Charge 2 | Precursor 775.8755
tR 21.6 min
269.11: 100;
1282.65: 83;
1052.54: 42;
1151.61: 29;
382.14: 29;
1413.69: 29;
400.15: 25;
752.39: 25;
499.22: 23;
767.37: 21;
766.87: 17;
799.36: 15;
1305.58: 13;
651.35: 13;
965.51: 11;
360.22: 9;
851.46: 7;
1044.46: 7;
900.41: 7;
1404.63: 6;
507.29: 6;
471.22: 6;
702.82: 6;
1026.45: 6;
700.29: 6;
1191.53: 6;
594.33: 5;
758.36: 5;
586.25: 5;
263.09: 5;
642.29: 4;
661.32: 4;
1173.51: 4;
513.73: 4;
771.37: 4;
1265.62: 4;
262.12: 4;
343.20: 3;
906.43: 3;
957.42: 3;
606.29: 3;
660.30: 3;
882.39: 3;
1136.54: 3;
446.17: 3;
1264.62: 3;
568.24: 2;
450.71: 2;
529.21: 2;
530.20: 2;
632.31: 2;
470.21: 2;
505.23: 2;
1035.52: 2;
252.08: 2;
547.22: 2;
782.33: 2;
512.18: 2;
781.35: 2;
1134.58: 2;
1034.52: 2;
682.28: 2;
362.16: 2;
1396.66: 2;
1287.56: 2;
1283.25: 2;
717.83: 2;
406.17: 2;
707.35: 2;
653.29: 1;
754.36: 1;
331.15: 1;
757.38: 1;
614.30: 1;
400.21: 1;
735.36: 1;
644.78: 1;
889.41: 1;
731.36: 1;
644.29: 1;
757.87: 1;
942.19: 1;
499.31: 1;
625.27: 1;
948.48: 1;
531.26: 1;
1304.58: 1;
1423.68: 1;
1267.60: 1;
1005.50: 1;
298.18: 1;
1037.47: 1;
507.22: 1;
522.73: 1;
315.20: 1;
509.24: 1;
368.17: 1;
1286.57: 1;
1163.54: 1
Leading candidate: HMMVSNVTGSFNVK (confidence 99%)
Elemental formula: C66H107N19O20S2 | Theoretical neutral mass: 1549.7381 Da | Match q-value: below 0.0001 | Protein match: YceI-like family protein (MXAN_5877, Q1D009) | Position in protein: 39-52 | Observed mass: 1549.736 Da | Order taken from the database: none
Assigned peaks: 262.12 [internal FN], 263.09 [internal MM], 269.11 [b2+], 343.20 [y3-NH3+], 360.22 [y3+], 362.16 [internal MMV], 382.14 [b3-H2O+], 400.15 [b3+], 406.17 [internal GSFN], 450.71 [b8++], 470.21 [b9-H2O++], 471.22 [a4+], 499.22 [b4+], 507.29 [y4+], 513.73 [b10-H2O++], 522.73 [b10++], 568.24 [b5-H2O+], 586.25 [b5+], 594.33 [y5+], 644.29 [b12-H2O++], 644.78 [b12-NH3++], 651.35 [y6+], 653.29 [b12++], 682.28 [b6-H2O+], 700.29 [b6+], 702.82 [b13++], 707.35 [y13++], 735.36 [y7-NH3+], 752.39 [y7+], 766.87 [precursor-H2O++], 767.37 [precursor-NH3++], 771.37 [a7+], 781.35 [b7-H2O+], 782.33 [b7-NH3+], 799.36 [b7+], 851.46 [y8+], 882.39 [b8-H2O+], 900.41 [b8+], 948.48 [y9-NH3+], 957.42 [b9+], 965.51 [y9+], 1026.45 [b10-H2O+], 1035.52 [y10-NH3+], 1044.46 [b10+], 1052.54 [y10+], 1134.58 [y11-NH3+], 1151.61 [y11+], 1163.54 [a11+], 1191.53 [b11+], 1265.62 [y12-NH3+], 1282.65 [y12+], 1287.56 [b12-H2O+], 1305.58 [b12+], 1396.66 [y13-NH3+], 1404.63 [b13+], 1413.69 [y13+]

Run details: Species: Myxococcus xanthus DK 1622. Enzymatic digestion was performed using trypsin. The instrument was Orbitrap Exploris 480, and the fragmentation method was HCD.